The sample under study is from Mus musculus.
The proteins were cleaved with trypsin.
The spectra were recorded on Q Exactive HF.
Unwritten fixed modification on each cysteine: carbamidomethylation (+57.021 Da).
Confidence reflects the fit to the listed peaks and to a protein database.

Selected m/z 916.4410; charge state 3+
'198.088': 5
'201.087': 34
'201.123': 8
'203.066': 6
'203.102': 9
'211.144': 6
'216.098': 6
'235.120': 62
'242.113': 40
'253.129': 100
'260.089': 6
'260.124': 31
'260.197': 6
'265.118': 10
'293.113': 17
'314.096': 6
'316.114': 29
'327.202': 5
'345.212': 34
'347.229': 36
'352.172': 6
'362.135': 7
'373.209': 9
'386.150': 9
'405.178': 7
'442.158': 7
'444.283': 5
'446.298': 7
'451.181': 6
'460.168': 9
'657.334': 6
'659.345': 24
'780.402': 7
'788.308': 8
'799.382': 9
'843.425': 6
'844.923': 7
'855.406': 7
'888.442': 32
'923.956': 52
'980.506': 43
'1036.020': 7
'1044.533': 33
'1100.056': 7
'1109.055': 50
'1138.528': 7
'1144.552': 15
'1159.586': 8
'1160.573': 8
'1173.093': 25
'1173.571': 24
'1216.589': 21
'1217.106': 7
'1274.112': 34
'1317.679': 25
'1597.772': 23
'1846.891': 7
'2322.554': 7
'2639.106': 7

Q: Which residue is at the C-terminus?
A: Lysine, symbol K.

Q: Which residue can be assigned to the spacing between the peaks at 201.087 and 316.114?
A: The gap is 115.027, which matches aspartate (D), residue mass 115.027.

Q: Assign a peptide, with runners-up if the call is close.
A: AEDSGAEQLASEIEPSREESWVSIK (99%)

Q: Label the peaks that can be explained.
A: 198.088 is int(SGA-H2O), 201.087 is b2, 201.123 is int(SI), 203.066 is int(DS), 216.098 is int(SGA), 260.089 is int(DSG), 260.197 is y2, 316.114 is b3, 347.229 is y3, 442.158 is b5-H2O, 446.298 is y4, 460.168 is b5, 659.345 is y11^2+, 780.402 is y13^2+, 788.308 is b8, 844.923 is y14^2+, 888.442 is y15^2+, 923.956 is y16^2+, 980.506 is y17^2+, 1036.020 is y18-NH3^2+, 1044.533 is y18^2+, 1100.056 is y19-H2O^2+, 1109.055 is y19^2+, 1173.093 is y21^2+, 1216.589 is y22^2+, 1274.112 is y23^2+, 1317.679 is y11, 1846.891 is y16

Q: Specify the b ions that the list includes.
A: b2, b3, b5 and b8.

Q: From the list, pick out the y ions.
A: y2, y3, y4, y11, y13, y14, y15, y16, y17, y18, y19, y21, y22 and y23.